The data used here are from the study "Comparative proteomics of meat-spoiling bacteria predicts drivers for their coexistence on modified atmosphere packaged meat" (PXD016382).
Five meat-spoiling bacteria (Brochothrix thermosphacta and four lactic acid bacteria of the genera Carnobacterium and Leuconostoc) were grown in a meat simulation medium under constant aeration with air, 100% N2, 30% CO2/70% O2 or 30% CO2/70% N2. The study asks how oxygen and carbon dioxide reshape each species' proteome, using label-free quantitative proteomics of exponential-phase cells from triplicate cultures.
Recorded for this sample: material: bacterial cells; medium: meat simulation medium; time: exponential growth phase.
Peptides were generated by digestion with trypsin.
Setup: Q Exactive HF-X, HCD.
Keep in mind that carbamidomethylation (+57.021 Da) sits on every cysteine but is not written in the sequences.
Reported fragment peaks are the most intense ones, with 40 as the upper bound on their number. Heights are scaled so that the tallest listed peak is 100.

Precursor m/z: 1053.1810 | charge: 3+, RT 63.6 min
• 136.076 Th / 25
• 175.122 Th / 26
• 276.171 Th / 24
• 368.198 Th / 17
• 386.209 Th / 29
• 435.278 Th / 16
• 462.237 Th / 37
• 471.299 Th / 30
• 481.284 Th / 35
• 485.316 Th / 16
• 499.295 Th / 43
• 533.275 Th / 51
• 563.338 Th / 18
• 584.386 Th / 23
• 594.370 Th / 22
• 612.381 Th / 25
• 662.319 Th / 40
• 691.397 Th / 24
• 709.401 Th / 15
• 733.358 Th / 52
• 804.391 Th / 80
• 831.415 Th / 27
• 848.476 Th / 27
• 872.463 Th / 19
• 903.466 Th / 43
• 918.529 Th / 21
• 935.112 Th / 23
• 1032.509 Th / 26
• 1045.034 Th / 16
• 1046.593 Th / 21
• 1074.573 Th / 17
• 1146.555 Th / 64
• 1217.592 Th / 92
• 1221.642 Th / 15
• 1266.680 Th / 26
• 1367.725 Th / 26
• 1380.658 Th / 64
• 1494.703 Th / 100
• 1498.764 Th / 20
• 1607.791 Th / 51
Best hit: GIGSALLNYANEVAAEAGETRIGLNCDQHN (0.60)
Neutral mass: 3156.521 Da
Interpreted peaks: imm(Y) (136.076), b5-H2O+ (368.198), b5+ (386.209), a6+ (471.299), b6-H2O+ (481.284), b6+ (499.295), a7+ (584.386), b7-H2O+ (594.370), b7+ (612.381), b8-NH3+ (709.401), b9-NH3+ (872.463), b11+ (1074.573)